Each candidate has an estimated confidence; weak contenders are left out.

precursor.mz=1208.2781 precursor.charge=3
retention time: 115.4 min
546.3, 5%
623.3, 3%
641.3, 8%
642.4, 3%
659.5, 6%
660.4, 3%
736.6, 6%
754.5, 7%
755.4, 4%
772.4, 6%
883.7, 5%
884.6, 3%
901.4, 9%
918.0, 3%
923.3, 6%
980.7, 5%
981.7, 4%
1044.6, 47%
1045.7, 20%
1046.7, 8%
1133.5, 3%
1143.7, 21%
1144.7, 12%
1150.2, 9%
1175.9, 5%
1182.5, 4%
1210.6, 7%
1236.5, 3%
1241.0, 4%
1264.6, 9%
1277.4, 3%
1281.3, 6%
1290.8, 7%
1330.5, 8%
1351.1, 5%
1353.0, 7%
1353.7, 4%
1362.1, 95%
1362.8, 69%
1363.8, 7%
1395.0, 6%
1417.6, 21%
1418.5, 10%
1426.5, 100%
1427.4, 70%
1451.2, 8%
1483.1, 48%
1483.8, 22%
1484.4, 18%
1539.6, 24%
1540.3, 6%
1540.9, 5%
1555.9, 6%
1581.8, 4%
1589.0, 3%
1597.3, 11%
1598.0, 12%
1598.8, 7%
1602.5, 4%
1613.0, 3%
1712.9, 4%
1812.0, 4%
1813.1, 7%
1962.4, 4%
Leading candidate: TTDLDLIEPVIDFMADSLGPTNVVPADVLQM(+15.99)VR + a sodium ion in place of a proton (+21.982 Da) (site open) 0.40; or anything else 0.60
Observed mass: 3621.812 Da
Ions assigned:
1426.5 y26 2+
1362.1 y25 2+
1483.1 y27 2+
1044.6 y9
1539.6 y28 2+
1417.6 y26-H2O 2+ or y26-NH3 2+
1143.7 y10
1045.7 y9 isotope
1144.7 y10 isotope
901.4 b8
641.3 b6-H2O
754.5 b7-H2O
1210.6 b11
1281.3 b24-H2O 2+
772.4 b7
659.5 b6
546.3 b5
755.4 b7-H2O isotope
642.4 b6-H2O isotope

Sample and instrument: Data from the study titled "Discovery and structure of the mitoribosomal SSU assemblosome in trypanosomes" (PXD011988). Derived from Trypanosoma brucei brucei TREU927. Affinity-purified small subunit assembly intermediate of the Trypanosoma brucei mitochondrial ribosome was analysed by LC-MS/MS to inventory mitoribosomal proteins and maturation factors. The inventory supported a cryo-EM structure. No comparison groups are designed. The peptides result from digestion with trypsin. Data were collected on LTQ Orbitrap Elite. Fragments were measured at unit resolution, so match them within 0.5 m/z.